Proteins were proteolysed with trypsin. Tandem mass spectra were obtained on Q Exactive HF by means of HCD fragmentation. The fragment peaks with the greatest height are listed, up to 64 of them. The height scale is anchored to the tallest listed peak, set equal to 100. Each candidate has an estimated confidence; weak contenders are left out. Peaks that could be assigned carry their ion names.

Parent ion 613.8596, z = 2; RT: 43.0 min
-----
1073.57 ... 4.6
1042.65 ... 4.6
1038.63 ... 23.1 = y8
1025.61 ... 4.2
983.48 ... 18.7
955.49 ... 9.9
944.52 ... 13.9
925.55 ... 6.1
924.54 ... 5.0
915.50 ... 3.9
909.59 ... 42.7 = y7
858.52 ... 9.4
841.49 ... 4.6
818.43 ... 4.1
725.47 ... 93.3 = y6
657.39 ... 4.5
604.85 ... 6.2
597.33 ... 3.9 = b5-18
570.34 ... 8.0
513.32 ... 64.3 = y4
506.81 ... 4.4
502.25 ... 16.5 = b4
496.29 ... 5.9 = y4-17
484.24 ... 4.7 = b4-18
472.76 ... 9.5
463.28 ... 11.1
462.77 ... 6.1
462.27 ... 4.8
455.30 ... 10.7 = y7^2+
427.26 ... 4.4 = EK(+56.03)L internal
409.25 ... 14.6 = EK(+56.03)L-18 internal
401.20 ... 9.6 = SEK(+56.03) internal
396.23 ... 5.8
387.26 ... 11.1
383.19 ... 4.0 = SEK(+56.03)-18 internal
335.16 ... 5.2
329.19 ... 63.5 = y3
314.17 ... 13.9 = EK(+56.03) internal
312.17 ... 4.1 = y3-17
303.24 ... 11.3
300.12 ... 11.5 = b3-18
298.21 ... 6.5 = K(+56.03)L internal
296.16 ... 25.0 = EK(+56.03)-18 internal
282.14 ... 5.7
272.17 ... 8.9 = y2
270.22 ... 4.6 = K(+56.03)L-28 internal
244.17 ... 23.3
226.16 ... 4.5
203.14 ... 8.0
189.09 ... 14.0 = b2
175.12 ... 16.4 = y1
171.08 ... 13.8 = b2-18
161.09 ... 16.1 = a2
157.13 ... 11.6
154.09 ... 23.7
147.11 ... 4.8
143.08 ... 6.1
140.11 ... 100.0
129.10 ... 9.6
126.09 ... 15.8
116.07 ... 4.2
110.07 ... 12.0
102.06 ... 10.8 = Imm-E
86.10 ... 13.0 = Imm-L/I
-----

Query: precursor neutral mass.
With 1.00728 as the proton mass, (m/z − 1.00728) × 2 = 1225.705 Da.

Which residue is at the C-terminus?
R, arginine.

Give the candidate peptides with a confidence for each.
TSEK(+56.03)LVK(+56.03)GPR
ID confidence: probable

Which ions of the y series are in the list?
y1, y2, y3, y4, y6, y7 and y8.

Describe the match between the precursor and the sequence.
The theoretical value, m/z 613.8588, yields a relative error of +1.3 ppm.

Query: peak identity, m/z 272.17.
The identity of the m/z 272.17 peak is y2: the last 2 residues (PR), charge 1+.

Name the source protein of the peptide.
Cytoplasmic tRNA 2-thiolation protein 2 (CTU2, Q2VPK5), residues 367 to 376.